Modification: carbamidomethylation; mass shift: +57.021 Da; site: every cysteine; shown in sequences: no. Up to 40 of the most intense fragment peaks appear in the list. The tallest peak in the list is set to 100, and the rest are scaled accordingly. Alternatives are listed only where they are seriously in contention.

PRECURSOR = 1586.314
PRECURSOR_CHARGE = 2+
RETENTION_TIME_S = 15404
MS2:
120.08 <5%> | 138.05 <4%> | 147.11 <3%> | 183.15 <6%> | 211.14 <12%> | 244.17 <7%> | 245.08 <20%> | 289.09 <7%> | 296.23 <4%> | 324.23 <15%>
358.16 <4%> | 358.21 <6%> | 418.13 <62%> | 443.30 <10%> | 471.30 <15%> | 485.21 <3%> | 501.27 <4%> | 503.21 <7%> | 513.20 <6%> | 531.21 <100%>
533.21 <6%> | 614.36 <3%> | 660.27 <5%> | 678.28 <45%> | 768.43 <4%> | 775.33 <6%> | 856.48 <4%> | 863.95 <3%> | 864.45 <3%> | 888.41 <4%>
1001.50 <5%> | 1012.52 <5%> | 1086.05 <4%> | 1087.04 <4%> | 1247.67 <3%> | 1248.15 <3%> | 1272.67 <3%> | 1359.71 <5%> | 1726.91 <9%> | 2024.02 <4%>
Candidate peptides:
* [+42.0106]-MDELFPLIFPAEPAQASGPYVEIIEQPK: high
PTMs: acetylation on the N-terminus | Chemical formula: C148H223N31O44S | Matched intensity: 91% | Backbone bonds with an ion: 16 of 27 | Organism: Homo sapiens | Observed mass: 3170.613 Da | Stretches of unproven order: M1-D2, P10-E12, P13-A16, G18-V21, E22-I23, E25-Q26
Peaks accounted for:
120.08  imm F
147.11  y1+
183.15  int. PL-CO
211.14  int. PL
244.17  y2+
245.08  int. DE
289.09  b2+
324.23  int. PLI
358.16  int. DEL
358.21  int. LFP
418.13  b3+
471.30  int. LFPL
501.27  y4+
503.21  a4+
513.20  b4-H2O+
531.21  b4+
614.36  y5+
660.27  b5-H2O+
678.28  b5+
775.33  b6+
856.48  y7+
863.95  y16++
864.45  y16++ isotope
888.41  b7+
1001.50  b8+
1012.52  y19++
1086.05  y20++
1247.67  y23++
1272.67  y11+
1359.71  y12+
1726.91  y16+
2024.02  y19+

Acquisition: The sample under study is from Homo sapiens. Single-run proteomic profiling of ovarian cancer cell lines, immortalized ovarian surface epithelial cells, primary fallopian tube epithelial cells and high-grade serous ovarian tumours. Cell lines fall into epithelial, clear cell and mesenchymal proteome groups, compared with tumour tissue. Sample details: material: cell line; strain: SNU119. Protein digestion was performed with trypsin. The spectra were recorded with HCD fragmentation.